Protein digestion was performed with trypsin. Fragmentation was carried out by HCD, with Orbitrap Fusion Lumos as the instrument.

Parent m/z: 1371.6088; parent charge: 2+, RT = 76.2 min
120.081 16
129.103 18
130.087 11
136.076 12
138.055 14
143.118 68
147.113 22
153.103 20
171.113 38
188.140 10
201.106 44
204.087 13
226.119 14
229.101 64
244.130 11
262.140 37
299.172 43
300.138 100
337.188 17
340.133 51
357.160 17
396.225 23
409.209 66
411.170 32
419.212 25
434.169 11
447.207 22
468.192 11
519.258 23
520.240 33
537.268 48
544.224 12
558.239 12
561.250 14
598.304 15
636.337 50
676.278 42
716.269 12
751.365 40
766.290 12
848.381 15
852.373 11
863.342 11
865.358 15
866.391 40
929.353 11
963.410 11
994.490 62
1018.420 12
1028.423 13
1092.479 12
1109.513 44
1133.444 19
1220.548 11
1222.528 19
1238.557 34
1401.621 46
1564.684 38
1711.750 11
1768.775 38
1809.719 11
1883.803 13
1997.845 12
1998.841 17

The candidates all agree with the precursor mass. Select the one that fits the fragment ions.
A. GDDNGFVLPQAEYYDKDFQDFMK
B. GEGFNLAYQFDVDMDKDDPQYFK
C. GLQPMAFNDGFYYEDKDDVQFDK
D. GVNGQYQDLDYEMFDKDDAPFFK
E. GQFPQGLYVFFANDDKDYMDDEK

GLQPMAFNDGFYYEDKDDVQFDK, candidate C. Counting the matched b and y ions gives 1 for A, 3 for B, 21 for C, 1 for D and 1 for E.

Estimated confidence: very high
Marked peaks:
* 120.08 = immonium F
* 129.10 = y1-H2O
* 130.09 = y1-NH3
* 136.08 = immonium Y
* 143.12 = a2
* 147.11 = y1
* 153.10 = b2-H2O
* 171.11 = b2
* 201.11 = PM-CO internal
* 226.12 = QP internal
* 229.10 = PM internal
* 244.13 = y2-H2O
* 262.14 = y2
* 299.17 = b3
* 300.14 = PMA internal
* 357.16 = QPM internal
* 396.23 = b4
* 409.21 = y3
* 434.17 = FNDG internal
* 447.21 = PMAF internal
* 519.26 = y4-H2O
* 520.24 = y4-NH3
* 537.27 = y4
* 561.25 = PMAFN internal
* 598.30 = b6
* 636.34 = y5
* 676.28 = PMAFND internal
* 751.37 = y6
* 848.38 = y7-H2O
* 866.39 = y7
* 994.49 = y8
* 1092.48 = y9-NH3
* 1109.51 = y9
* 1220.55 = y10-H2O
* 1222.53 = y20²⁺
* 1238.56 = y10
* 1401.62 = y11
* 1564.68 = y12
* 1711.75 = y13
* 1768.78 = y14
* 1883.80 = y15
* 1997.85 = y16
* 1998.84 = y16 13C